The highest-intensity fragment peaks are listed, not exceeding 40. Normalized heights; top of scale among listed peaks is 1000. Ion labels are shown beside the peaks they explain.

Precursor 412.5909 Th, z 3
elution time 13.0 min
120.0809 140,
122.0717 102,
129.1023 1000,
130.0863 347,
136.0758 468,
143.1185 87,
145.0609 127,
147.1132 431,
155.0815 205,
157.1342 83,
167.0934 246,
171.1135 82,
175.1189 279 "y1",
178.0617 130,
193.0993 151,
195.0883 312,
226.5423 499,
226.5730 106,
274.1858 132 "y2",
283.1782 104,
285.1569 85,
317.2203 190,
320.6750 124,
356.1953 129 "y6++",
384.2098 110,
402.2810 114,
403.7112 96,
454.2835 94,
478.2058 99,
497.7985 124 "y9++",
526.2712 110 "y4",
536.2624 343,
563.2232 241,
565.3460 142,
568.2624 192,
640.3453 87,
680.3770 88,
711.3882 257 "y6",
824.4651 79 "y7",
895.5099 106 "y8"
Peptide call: KLVALGKDHVR (prob. 99%)
PTMs: none
Formula: C55H98N18O14
Mass error: -0.1 ppm
Share of listed intensity explained: 16%
Cleavages seen: 7 of 10
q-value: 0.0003
Residues the ladder does not order: K1-L2, G6-K7, D8-H9

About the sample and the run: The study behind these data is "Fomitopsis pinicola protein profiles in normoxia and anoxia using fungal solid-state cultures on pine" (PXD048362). The sample comes from Fomitopsis pinicola. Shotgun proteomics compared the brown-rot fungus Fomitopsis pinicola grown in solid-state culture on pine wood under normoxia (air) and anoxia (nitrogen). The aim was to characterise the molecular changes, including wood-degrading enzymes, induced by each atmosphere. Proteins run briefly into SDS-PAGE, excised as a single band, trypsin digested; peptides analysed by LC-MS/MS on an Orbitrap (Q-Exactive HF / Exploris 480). The protein sample was treated with trypsin for digestion. Analysis was carried out on Orbitrap Exploris 480.